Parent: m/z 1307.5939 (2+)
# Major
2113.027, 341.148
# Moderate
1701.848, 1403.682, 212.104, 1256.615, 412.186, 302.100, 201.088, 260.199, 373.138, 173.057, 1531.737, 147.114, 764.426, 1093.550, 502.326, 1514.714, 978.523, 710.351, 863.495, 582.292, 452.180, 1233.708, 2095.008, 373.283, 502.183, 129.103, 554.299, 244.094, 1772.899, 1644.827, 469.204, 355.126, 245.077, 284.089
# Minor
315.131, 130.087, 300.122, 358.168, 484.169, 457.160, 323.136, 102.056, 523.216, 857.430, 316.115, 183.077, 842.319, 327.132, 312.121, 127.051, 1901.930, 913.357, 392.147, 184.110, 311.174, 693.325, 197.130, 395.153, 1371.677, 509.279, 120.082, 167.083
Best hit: GDEAEPNEAGLQFYDDVFDELLK
Match confidence: very strong
Modifications: none
Molecular formula: C116H168N26O43
Calculated monoisotopic mass: 2613.1759 Da
Error: -1.0 ppm
Cleavages seen: 19 of 22
Organism: Bacillus subtilis
Identified fragments:
- y1, 147.114
- y2, 260.199
- y3, 373.283
- y4, 502.326
- y6, 764.426
- y7, 863.495
- y8, 978.523
- y9, 1093.550
- y10, 1256.615
- y11, 1403.682
- y12, 1531.737
- y13, 1644.827
- y14, 1701.848
- y15, 1772.899
- y16, 1901.930
- y18, 2113.027
- b2, 173.057
- b3, 302.100
- b4, 373.138
- b5, 502.183
- b8, 842.319
- b9, 913.357
- y1-H2O, 129.103
- y1-NH3, 130.087
- y12-NH3, 1514.714
- y18-H2O, 2095.008
- b3-H2O, 284.089
- b4-H2O, 355.126
- b5-H2O, 484.169
- int(EA-H2O), 183.077
- int(PN-CO), 184.110
- int(EA), 201.088
- int(PN), 212.104
- int(NE), 244.094
- int(DE), 245.077
- int(NEA), 315.131
- int(DEA), 316.115
- int(EPN-H2O), 323.136
- int(EPN), 341.148
- int(FDE), 392.147
- int(AEPN), 412.186
- int(PNEAG), 469.204
- int(PNEAGL), 582.292
- imm. E, 102.056
- imm. F, 120.082

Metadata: Derived from Bacillus subtilis subsp. subtilis str. 168. Conditions of this sample: strain: 168. The sample was digested using trypsin. The data come from Q Exactive.